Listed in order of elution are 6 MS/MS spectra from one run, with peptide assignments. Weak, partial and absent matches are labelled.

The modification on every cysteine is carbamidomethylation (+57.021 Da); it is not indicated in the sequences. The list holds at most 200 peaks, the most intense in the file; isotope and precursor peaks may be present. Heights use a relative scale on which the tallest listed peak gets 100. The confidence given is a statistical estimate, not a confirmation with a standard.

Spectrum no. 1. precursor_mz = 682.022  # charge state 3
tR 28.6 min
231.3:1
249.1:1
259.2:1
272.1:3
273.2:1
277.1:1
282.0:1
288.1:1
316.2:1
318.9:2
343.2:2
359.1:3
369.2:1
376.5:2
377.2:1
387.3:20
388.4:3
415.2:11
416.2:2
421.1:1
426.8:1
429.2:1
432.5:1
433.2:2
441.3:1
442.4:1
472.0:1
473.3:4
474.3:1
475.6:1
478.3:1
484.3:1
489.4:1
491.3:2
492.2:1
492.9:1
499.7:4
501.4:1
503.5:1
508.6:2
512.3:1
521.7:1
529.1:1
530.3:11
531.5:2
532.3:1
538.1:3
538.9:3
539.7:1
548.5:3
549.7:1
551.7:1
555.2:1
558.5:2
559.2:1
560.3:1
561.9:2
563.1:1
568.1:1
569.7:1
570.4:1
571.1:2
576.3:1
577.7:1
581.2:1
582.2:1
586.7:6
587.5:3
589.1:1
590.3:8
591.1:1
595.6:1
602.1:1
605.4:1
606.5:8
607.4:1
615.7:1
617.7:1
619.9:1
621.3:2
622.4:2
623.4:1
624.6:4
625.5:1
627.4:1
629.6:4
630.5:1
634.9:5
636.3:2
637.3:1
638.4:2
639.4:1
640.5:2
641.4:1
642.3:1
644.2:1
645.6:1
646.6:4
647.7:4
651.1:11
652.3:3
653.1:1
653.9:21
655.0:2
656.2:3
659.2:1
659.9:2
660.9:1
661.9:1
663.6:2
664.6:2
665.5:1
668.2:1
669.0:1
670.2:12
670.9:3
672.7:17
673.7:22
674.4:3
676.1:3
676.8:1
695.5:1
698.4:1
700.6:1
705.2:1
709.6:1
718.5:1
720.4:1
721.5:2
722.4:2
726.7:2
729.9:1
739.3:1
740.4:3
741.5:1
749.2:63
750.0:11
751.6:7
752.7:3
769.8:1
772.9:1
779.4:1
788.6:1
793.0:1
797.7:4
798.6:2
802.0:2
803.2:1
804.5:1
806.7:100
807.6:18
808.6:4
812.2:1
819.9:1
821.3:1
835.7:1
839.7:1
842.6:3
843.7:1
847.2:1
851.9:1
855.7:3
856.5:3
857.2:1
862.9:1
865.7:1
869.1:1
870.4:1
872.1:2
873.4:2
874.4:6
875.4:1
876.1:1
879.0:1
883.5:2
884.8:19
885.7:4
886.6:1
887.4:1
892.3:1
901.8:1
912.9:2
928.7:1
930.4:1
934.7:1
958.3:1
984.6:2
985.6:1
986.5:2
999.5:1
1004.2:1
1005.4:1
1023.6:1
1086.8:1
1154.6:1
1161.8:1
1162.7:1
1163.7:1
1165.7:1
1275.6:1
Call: EFGVDPVEGHLIN[Deamidated]GHVPVK - probable
PTMs: deamidation on N13 | Calculated monoisotopic mass: 2043.0425 Da | Explained intensity: 37% | Bonds covered: 6 of 18 | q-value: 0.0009 | Precursor neutral mass: 2043.044 Da | Order not shown by the fragments: E1-F2, G3-V4, P6-V7, E8-I12, N13-H15, V16-K19
Ion assignments: 806.7 y15^2, 749.2 y14^2, 884.8 y17^2, 415.2 b4-18, 651.1 y12^2, 530.3 b5-18, 751.6 y7, 752.7 y7 isotope, 531.5 b5-18 isotope, 802.0 b15^2, 416.2 b4-18 isotope

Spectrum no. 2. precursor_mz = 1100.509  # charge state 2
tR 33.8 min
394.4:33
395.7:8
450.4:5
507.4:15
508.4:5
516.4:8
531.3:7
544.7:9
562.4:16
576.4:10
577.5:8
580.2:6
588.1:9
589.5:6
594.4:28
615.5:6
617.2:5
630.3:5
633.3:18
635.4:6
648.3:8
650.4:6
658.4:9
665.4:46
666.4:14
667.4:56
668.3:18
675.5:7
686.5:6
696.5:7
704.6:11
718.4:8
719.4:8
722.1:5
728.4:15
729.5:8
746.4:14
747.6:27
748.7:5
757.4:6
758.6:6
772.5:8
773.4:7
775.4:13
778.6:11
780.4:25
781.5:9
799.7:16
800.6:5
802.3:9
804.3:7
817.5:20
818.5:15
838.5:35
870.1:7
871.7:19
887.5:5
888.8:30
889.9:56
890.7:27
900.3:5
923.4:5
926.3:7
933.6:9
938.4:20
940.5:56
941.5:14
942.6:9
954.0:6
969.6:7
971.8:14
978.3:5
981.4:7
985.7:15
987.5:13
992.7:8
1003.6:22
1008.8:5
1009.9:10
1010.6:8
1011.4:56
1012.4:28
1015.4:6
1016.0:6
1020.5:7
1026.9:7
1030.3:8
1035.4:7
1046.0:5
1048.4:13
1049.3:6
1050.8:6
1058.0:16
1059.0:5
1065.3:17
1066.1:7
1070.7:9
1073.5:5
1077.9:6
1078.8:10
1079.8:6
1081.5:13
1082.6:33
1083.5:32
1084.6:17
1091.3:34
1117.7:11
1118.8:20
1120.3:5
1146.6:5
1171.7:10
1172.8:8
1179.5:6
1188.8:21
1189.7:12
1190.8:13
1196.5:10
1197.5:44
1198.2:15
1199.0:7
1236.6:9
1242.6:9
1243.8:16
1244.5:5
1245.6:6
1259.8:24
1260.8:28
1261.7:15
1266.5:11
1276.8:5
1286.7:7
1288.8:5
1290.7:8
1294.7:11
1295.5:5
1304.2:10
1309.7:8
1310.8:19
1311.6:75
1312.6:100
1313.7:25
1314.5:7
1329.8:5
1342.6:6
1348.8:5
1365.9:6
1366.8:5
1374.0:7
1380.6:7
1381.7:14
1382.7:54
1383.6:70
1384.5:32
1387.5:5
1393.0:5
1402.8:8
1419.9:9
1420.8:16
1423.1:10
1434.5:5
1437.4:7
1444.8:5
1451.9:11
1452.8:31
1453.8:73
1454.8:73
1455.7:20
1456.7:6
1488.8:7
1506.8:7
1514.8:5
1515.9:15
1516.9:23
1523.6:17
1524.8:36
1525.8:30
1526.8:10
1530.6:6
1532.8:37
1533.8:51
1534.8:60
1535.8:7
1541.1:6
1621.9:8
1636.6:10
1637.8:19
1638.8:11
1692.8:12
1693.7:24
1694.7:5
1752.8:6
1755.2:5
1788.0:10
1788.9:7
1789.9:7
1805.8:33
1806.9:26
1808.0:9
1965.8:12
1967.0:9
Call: IGYLDLAAAN[Deamidated]DAACICLCSK - probable
PTMs: deamidation on N10 | Calculated monoisotopic mass: 2199.0010 Da | Explained intensity: 37% | Bonds covered: 13 of 19 | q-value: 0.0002 | Precursor neutral mass: 2199.003 Da | Order not shown by the fragments: I1-D5, C18-K20
Ion assignments: 1312.6 y11, 1454.8 y13, 1383.6 y12, 1534.8 b15 isotope, 667.4 y5, 940.5 y7, 1011.4 y8, 1533.8 b15, 1197.5 y10, 1091.3 prec-18^2, 1082.6 y9, 394.4 y3, 1384.5 y12 isotope, 1012.4 y8 isotope, 1260.8 b13, 1313.7 y11 isotope, 780.4 y6, 1693.7 b16, 1003.6 b10, 1118.8 b11, 1455.7 y13 isotope, 817.5 b8, 668.3 y5 isotope, 1420.8 b14, 562.4 b5, 1261.7 b13 isotope, 1515.9 b15-18, 507.4 y4, 728.4 b7-18, 746.4 b7, 941.5 y7 isotope, 1171.7 b12-18, 1242.6 b13-18, 781.5 y6 isotope, 1172.8 b12-18 isotope, 729.5 b7-18 isotope, 675.5 b6, 650.4 y5-17, 1179.5 y10-18, 923.4 y7-17, 508.4 y4 isotope, 1694.7 b16 isotope

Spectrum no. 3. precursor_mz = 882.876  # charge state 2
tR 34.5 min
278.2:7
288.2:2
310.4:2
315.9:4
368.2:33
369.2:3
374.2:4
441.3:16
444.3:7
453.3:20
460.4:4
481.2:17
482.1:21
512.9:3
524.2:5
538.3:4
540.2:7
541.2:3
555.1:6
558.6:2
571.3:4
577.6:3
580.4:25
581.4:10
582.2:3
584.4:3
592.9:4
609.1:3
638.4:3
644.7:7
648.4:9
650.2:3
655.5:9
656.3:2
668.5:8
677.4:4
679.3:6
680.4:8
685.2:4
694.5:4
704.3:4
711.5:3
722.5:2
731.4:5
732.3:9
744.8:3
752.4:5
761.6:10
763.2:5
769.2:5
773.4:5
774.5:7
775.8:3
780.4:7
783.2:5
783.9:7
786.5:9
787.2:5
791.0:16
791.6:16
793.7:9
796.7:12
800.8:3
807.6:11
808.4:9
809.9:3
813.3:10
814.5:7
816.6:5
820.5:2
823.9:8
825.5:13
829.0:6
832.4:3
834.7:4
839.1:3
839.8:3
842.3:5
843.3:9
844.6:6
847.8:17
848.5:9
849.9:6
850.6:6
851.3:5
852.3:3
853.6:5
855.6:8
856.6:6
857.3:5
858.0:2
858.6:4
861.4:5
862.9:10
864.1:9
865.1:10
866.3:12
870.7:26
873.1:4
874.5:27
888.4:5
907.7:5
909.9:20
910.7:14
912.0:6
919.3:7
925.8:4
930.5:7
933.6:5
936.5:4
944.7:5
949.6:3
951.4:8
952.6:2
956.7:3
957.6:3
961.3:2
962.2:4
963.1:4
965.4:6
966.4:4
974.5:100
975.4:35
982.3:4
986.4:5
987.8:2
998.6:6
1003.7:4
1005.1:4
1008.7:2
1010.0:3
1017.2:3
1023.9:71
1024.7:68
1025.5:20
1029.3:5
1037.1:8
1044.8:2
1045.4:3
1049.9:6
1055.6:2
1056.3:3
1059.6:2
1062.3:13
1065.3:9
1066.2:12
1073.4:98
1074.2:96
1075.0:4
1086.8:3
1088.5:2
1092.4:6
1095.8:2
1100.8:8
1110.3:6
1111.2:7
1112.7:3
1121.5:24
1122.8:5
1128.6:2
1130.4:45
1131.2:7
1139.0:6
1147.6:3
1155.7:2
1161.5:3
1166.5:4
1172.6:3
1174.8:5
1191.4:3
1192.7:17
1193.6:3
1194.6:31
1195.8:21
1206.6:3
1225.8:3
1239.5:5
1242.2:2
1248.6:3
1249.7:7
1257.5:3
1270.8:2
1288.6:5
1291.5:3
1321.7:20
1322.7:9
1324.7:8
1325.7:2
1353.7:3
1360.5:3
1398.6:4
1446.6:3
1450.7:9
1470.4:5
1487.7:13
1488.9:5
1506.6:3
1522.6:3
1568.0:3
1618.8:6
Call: N[Deamidated]QAEEAFSTMDVYMK - probable; NQ[Deamidated]AEEAFSTMDVYMK - outside chance
Same sequence; the site is what is uncertain.
PTMs: deamidation on N1 | Calculated monoisotopic mass: 1763.7382 Da | Explained intensity: 19% | Bonds covered: 12 of 14 | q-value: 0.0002 | Precursor neutral mass: 1763.737 Da | Order not shown by the fragments: S8-T9, D11-V12
Ion assignments under the best match: 974.5 y8, 975.4 y8 isotope, 1121.5 y9, 1321.7 y11, 1192.7 y10, 441.3 y3, 791.6 b7, 825.5 y14^2, 1487.7 b13, 761.6 y13^2, 1322.7 y11 isotope, 655.5 y5, 786.5 y6, 1450.7 y12, 1324.7 b12, 278.2 y2, 1618.8 b14, 773.4 b7-18, 861.4 b8-17, 1193.6 y10 isotope, 1325.7 b12 isotope, 656.3 y5 isotope

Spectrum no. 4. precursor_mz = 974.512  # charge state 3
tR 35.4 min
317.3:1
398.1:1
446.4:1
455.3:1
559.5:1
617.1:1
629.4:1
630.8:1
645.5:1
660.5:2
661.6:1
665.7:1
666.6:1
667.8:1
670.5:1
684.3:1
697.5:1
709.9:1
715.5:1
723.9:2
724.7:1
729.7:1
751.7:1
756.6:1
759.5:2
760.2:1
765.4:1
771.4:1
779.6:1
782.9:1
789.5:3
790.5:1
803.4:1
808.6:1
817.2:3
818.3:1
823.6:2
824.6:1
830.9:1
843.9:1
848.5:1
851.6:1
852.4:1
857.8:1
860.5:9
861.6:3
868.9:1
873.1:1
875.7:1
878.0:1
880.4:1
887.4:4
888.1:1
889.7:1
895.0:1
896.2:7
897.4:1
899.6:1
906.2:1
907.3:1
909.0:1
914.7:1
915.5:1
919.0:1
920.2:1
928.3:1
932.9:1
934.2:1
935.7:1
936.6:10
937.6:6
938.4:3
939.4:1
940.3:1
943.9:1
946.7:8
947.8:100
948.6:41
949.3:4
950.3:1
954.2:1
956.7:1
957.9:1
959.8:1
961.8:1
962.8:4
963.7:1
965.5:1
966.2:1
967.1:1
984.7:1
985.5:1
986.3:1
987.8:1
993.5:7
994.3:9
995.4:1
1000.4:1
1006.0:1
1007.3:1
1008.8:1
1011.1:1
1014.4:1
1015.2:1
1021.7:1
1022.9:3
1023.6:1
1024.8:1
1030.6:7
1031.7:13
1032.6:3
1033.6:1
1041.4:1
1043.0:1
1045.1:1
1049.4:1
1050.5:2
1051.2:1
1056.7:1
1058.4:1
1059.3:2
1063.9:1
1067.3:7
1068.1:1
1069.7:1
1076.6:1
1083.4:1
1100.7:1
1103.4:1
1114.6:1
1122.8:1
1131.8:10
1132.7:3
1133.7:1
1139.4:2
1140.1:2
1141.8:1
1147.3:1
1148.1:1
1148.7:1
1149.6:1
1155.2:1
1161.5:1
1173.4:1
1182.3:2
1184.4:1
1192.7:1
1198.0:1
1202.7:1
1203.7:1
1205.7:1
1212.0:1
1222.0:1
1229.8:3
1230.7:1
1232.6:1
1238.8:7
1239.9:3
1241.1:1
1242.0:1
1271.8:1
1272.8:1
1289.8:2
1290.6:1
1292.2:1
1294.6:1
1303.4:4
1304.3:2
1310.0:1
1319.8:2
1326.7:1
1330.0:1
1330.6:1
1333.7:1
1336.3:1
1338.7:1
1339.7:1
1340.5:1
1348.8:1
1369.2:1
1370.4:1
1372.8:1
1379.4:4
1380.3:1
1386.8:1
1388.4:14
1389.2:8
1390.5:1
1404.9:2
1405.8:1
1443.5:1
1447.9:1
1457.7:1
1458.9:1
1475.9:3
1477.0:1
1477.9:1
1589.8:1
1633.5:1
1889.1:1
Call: NAVRPGEVLPN[Deamidated]GQIADSATGIAETLEAVK - probable
PTMs: deamidation on N11 | Calculated monoisotopic mass: 2920.5142 Da | Explained intensity: 31% | Bonds covered: 11 of 28 | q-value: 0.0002 | Precursor neutral mass: 2920.514 Da | Order not shown by the fragments: N1-L9, P10-I14, S17-A18, G20-I21, E23-L25, A27-V28
Ion assignments: 1388.4 b28^2, 1031.7 b21^2, 936.6 b9, 1131.8 b23^2 or y11, 860.5 y8, 946.7 b19^2, 993.5 y20^2, 896.2 b18^2, 1030.6 y10, 1238.8 b25^2, 1067.3 b22^2, 1303.4 b26^2, 1379.4 b28-18^2, 789.5 y7, 861.6 y8 isotope, 1229.8 b25-18^2, 1475.9 y15, 817.2 b16^2, 1404.9 y14, 723.9 b14^2, 1289.8 y13, 1290.6 y13 isotope, 790.5 y7 isotope, 1477.0 y15 isotope, 1405.8 y14 isotope

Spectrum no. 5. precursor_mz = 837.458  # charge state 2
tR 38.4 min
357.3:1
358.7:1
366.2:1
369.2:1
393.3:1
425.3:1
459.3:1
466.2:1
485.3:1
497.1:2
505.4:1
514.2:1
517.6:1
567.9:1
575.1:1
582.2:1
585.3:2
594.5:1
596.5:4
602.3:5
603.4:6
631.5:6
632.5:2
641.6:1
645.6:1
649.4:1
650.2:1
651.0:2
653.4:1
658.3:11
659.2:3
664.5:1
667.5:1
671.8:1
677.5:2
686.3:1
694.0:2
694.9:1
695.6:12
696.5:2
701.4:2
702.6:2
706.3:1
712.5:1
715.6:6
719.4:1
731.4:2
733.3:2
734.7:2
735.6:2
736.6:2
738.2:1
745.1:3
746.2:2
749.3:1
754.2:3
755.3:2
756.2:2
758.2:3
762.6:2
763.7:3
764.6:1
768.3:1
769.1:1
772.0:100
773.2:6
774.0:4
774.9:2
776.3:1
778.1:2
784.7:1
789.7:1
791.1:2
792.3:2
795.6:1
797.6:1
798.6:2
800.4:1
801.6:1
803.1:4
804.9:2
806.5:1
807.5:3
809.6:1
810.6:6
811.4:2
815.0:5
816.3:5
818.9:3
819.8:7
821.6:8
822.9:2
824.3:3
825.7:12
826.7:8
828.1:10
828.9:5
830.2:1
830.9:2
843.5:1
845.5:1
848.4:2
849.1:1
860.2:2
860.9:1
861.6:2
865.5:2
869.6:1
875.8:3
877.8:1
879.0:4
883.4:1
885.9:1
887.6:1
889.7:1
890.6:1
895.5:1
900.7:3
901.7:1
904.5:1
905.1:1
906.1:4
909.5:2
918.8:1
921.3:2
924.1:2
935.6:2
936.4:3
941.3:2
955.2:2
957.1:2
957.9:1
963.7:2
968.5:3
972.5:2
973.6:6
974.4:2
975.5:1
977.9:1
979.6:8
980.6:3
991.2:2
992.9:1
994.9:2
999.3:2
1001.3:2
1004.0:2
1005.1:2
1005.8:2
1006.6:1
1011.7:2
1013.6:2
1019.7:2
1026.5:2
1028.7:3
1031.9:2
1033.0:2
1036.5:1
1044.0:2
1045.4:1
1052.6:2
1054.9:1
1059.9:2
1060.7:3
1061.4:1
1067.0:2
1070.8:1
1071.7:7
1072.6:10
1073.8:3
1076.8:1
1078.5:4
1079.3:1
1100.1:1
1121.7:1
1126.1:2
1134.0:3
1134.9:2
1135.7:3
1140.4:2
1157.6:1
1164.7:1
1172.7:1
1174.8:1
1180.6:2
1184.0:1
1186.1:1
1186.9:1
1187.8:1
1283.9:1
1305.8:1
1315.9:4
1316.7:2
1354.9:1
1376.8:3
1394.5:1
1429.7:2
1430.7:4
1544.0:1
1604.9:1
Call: LIAAGGLVN[Deamidated]YVNENLI - favoured; LIAAGGLVNYVN[Deamidated]ENLI - outside chance
Same sequence; the site is what is uncertain.
Precursor neutral mass: 1672.901 Da
Ion assignments under the best match: 772.0 y15-18^2 or b15^2, 695.6 b8, 828.1 prec-18^2, 1072.6 b11, 979.6 y8, 973.6 b10, 810.6 b9, 602.3 y5, 1315.9 b13, 1078.5 y9, 596.5 b7, 1376.8 y13, 1073.8 b11 isotope, 980.6 y8 isotope, 1060.7 y9-18, 696.5 b8 isotope

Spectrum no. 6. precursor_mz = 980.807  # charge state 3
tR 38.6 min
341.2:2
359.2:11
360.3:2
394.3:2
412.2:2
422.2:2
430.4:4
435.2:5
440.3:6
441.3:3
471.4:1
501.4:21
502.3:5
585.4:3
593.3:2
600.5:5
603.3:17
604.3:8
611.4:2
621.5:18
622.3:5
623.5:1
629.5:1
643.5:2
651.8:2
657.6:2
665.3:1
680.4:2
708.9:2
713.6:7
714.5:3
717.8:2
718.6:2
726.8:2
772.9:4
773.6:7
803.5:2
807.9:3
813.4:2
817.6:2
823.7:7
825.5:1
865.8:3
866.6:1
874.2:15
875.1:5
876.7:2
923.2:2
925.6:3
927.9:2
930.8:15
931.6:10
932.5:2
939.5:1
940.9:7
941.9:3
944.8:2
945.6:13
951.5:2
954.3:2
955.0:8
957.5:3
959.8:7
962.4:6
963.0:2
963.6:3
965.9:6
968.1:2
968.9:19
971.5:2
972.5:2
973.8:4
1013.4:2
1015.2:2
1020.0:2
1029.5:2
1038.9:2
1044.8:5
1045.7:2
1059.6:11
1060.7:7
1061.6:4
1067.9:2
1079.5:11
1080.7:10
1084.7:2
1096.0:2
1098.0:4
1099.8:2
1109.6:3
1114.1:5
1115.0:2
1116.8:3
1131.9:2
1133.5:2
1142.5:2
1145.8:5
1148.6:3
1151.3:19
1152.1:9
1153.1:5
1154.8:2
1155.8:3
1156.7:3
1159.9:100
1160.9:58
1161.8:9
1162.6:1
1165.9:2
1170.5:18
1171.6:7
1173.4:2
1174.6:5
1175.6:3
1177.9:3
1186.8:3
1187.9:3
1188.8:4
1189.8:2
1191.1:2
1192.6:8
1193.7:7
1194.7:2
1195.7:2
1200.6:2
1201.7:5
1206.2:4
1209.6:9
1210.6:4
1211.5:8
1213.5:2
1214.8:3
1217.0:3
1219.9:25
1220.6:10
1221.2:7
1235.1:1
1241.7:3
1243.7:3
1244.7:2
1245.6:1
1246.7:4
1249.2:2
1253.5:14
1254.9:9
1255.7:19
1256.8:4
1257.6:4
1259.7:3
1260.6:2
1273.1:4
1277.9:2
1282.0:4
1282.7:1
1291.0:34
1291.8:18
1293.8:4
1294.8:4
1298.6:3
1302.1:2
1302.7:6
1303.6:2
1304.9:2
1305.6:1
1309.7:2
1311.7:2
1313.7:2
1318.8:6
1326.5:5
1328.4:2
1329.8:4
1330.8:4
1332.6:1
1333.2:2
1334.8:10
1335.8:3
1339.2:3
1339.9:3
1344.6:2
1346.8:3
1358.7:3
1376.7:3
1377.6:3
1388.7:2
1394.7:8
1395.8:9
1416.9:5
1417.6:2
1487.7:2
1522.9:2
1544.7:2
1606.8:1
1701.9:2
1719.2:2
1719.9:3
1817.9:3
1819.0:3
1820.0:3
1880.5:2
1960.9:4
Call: N[Deamidated]GVYSVPFDVLTTGANNESCVLVAADPK isolated at M+2 - probable
PTMs: deamidation on N1 | Calculated monoisotopic mass: 2937.4066 Da | Explained intensity: 35% | Bonds covered: 12 of 27 | Precursor neutral mass: 2939.399 Da (M+2 peak) | Order not shown by the fragments: N1-Y4, P7-V10, G14-N16, N17-E18, C20-V23, D26-K28
Ion assignments: 1159.9 y22^2, 1291.0 b25^2, 1219.9 b23^2, 501.4 y5, 1170.5 y11-18 or b22^2, 621.5 b6, 603.3 b6-18, 874.2 y17^2, 930.8 y18^2, 359.2 y3, 1059.6 y10, 1079.5 b10, 1209.6 y23^2, 1192.6 b11, 1394.7 b13, 1060.7 y10 isotope, 1193.7 b11 isotope, 1302.7 y12, 435.2 b4, 622.3 b6 isotope, 502.3 y5 isotope, 1174.6 b11-18, 772.9 y15^2, 1293.8 b12, 1376.7 b13-18, 360.3 y3 isotope, 972.5 y9, 341.2 y3-18, 1303.6 y12 isotope

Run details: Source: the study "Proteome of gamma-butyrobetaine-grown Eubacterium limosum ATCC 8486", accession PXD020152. This sample is of Eubacterium limosum origin. Recorded for this sample: strain: ATCC 8486; genome: CP019962.1; material: cells; treatment: gamma-butyrobetaine as growth substrate; dose: 50 mM; medium: defined anaerobic low salt medium. Enzymatic digestion was performed using trypsin. Mass spectrometer used: Orbitrap Fusion. Low-resolution MS/MS; allow 0.5 m/z on fragment masses.